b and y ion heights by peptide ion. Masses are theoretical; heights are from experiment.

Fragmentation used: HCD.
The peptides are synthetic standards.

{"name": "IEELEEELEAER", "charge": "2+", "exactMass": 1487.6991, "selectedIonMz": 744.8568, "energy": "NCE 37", "peak_list": [[175.119, 29, "y1+"], [243.134, 100, "b2+"], [304.162, 6, "y2+"], [372.177, 50, "b3+"], [375.199, 31, "y3+"], [485.261, 3, "b4+"], [504.241, 19, "y4+"], [614.303, 2, "b5+"], [617.325, 35, "y5+"], [743.346, 2, "b6+"], [746.368, 33, "y6+"], [875.411, 50, "y7+"], [1004.453, 57, "y8+"], [1117.537, 33, "y9+"], [1246.580, 36, "y10+"], [1375.622, 13, "y11+"]]}

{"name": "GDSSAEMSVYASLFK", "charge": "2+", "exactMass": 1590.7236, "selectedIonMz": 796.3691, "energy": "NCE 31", "peak_list": [[147.113, 23, "y1+"], [173.056, 22, "b2+"], [260.088, 18, "b3+"], [294.181, 27, "y2+"], [407.265, 20, "y3+"], [418.157, 14, "b5+"], [494.297, 38, "y4+"], [565.334, 31, "y5+"], [623.313, 7, "y11++"], [728.398, 70, "y6+"], [827.466, 35, "y7+"], [914.498, 100, "y8+"], [1045.539, 87, "y9+"], [1174.581, 76, "y10+"], [1245.618, 35, "y11+"], [1332.650, 11, "y12+"]]}

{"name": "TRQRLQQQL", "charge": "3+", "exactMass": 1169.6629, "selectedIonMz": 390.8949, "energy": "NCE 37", "peak_list": [[132.102, 36, "y1+"], [258.156, 10, "b2+"], [271.662, 54, "b4++"], [328.204, 30, "b5++"], [386.215, 4, "b3+"], [392.233, 100, "b6++"], [393.235, 7, "y6++"], [456.262, 34, "b7++"], [457.264, 6, "y7++"], [520.291, 8, "b8++"], [542.316, 3, "b4+"], [655.400, 10, "b5+"], [783.458, 5, "b6+"]]}

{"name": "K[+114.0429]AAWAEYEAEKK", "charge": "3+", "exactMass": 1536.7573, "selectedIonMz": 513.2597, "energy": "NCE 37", "peak_list": [[147.113, 49, "y1+"], [238.147, 4, "y4++"], [275.208, 100, "y2+"], [286.153, 8, "b4++"], [314.182, 28, "b2+"], [384.200, 20, "y6++"], [385.219, 72, "b3+"], [404.250, 23, "y3+"], [475.287, 93, "y4+"], [571.299, 40, "b4+"], [604.330, 90, "y5+"], [642.336, 51, "b5+"], [648.317, 18, "y11++"], [767.393, 91, "y6+"], [771.378, 41, "b6+"], [896.436, 36, "y7+"], [934.442, 5, "b7+"], [967.473, 44, "y8+"], [1153.552, 6, "y9+"]]}

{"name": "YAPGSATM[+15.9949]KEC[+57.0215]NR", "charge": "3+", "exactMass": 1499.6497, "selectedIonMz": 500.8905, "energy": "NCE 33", "peak_list": [[175.119, 7, "y1+"], [225.100, 3, "y3++"], [235.108, 28, "b2+"], [289.162, 2, "y2+"], [353.669, 5, "y5++"], [427.186, 3, "y6++"], [449.193, 17, "y3+"], [477.710, 8, "y7++"], [513.229, 8, "y8++"], [547.251, 2, "b6+"], [556.745, 24, "y9++"], [578.235, 24, "y4+"], [585.255, 74, "y10++"], [633.782, 100, "y11++"], [669.300, 6, "y12++"], [706.330, 15, "y5+"], [853.365, 7, "y6+"], [954.413, 6, "y7+"], [1169.504, 2, "y10+"]]}

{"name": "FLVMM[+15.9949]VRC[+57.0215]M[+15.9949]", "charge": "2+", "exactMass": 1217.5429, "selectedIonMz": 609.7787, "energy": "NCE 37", "peak_list": [[166.053, 15, "y1+"], [261.160, 100, "b2+"], [326.084, 9, "y2+"], [360.228, 10, "b3+"], [364.648, 1, "y5++"], [430.168, 7, "y6++"], [482.185, 18, "y3+"], [491.269, 1, "b4+"], [581.253, 25, "y4+"], [728.289, 31, "y5+"], [859.329, 44, "y6+"], [958.398, 28, "y7+"], [1071.482, 2, "y8+"]]}

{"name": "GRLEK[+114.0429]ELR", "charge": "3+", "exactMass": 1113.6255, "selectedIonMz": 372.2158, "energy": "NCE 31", "peak_list": [[175.119, 41, "y1+"], [214.130, 28, "b2+"], [228.632, 1, "b4++"], [288.203, 100, "y2+"], [327.214, 22, "b3+"], [417.246, 95, "y3+"], [456.257, 49, "b4+"], [529.309, 38, "y7++"], [659.383, 4, "y4+"]]}

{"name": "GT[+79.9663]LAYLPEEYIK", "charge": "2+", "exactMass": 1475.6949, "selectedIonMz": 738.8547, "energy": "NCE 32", "peak_list": [[147.113, 5, "y1+"], [239.043, 1, "b2+"], [260.197, 4, "y2+"], [352.127, 3, "b3+"], [389.703, 1, "y6++"], [423.164, 3, "b4+"], [423.260, 8, "y3+"], [552.303, 9, "y4+"], [681.345, 3, "y5+"], [778.398, 100, "y6+"], [796.364, 1, "b7+"], [891.482, 40, "y7+"], [1054.546, 43, "y8+"], [1125.583, 33, "y9+"], [1238.667, 2, "y10+"]]}